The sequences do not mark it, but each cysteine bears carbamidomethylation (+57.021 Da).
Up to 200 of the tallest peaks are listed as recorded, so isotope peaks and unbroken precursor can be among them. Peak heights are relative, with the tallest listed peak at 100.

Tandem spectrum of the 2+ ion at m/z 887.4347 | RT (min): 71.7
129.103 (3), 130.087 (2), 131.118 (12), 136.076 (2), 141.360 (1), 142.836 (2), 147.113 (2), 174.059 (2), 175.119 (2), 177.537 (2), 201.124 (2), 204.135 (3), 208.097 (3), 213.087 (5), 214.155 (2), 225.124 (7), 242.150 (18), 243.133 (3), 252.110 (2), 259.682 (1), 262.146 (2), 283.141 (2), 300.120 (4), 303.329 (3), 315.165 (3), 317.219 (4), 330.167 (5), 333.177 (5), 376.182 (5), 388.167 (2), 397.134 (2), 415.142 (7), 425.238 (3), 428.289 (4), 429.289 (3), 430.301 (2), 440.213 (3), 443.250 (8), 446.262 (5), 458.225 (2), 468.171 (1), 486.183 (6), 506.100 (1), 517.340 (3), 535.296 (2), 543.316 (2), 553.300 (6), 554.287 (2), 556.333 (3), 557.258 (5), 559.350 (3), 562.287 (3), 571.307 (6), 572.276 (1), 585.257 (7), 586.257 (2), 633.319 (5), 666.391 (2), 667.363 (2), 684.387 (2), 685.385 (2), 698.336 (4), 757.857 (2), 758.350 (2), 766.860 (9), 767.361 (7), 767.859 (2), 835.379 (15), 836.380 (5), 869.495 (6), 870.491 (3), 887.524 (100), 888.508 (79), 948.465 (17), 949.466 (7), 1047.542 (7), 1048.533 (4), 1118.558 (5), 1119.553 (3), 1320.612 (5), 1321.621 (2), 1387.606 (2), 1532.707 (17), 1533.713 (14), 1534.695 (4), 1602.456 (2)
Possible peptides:
1) LQPDSDAVISDASVNDK	firm, 99%
Mods: none
Calculated mass: 1772.8428 Da
Matched intensity: 32%
Bond coverage: 10 of 16
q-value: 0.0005
Measured neutral mass: 1772.855 Da
Fragment assignments: 147.113 -> y1+; 376.182 -> y3+; 562.287 -> y5+; 633.319 -> y6+; 835.379 -> y8+; 948.465 -> y9+; 1047.542 -> y10+; 1118.558 -> y11+; 1320.612 -> y13+; 1532.707 -> y15+; 766.860 -> y15++; 242.150 -> b2+; 129.103 -> y1-H2O+; 130.087 -> y1-NH3+; 458.225 -> y4-NH3+; 757.857 -> y15-H2O++; 225.124 -> b2-NH3+; 214.155 -> a2+; 300.120 -> internal PDS; 486.183 -> internal PDSDA; 767.361 -> y15++ isotope; 767.859 -> y15++ 2nd isotope; 836.380 -> y8+ isotope; 949.466 -> y9+ isotope; 1119.553 -> y11+ isotope; 1321.621 -> y13+ isotope; 1533.713 -> y15+ isotope

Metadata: Cleavage enzyme: trypsin. Peptides were fragmented with HCD.